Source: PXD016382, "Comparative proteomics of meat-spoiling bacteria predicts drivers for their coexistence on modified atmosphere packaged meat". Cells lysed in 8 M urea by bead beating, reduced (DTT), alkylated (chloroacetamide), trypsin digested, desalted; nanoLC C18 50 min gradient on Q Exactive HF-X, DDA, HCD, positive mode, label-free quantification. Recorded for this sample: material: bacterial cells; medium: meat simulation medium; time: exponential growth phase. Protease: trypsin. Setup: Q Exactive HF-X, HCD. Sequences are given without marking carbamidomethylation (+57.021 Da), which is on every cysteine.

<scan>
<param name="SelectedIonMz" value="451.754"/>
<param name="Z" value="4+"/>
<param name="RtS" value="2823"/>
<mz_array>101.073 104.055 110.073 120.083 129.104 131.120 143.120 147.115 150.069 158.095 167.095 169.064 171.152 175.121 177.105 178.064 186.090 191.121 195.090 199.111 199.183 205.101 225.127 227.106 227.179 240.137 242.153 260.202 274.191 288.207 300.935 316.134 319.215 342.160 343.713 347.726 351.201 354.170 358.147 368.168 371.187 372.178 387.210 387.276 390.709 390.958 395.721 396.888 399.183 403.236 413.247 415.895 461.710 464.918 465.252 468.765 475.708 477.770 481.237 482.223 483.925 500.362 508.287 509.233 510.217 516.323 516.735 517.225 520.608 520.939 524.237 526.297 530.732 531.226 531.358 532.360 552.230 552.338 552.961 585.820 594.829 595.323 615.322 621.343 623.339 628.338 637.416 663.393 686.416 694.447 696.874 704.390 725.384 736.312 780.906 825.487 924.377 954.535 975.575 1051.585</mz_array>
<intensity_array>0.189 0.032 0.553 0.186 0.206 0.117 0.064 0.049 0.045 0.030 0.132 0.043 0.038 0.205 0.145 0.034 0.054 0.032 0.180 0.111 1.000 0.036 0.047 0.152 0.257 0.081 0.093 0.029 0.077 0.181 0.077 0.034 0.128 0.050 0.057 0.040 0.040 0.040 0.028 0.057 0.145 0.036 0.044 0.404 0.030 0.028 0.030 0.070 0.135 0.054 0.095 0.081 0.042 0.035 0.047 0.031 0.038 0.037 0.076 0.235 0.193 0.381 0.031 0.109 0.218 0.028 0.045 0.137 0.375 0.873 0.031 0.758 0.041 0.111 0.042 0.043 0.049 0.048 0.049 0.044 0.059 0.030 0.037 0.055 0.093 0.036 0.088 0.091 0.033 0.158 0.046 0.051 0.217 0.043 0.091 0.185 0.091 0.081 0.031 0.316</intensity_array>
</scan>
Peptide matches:
  LLQGFGHPEMGHILVR, probability 99%
Elemental formula: C82H130N24O20S
Theoretical neutral mass: 1802.9614 Da
Source protein: Fructokinase (CKN69_05285, A0A2R8A2U8)
Neutral mass: 1802.987 Da
Residues the ladder does not order: none
Assigned peaks: 199.183 a2, 526.297 y9^2+, 110.073 immonium H, 387.276 y3, 500.362 y4, 1051.585 y9, 227.179 b2, 725.384 y13^2+, 175.121 y1, 483.925 y13^3+, 101.073 immonium Q, 120.083 immonium F, 825.487 y7, 195.090 int(GH), 694.447 y6, 227.106 int(PE), 177.105 int(GF-28), 399.183 int(GFGH), 167.095 int(GH-28), 319.215 y5^2+, 199.111 int(PE-28), 413.247 y7^2+, 242.153 int(LQ), 623.339 y11^2+, 780.906 y14-17^2+, 954.535 y8, 415.895 y11^3+, 274.191 y2, 396.888 y10^3+, 594.829 y10^2+, 186.090 int(QG), 342.160 int(FGH), 552.230 int(PEMGH), 465.252 y12^3+ M+1, 696.874 y12^2+, 585.820 y10-18^2+, 351.201 y9^3+, 347.726 y6^2+, 477.770 y8^2+, 205.101 int(GF), 464.918 y12^3+, 104.055 immonium M, 468.765 y8-18^2+, 158.095 y1-17, 358.147 int(PEM)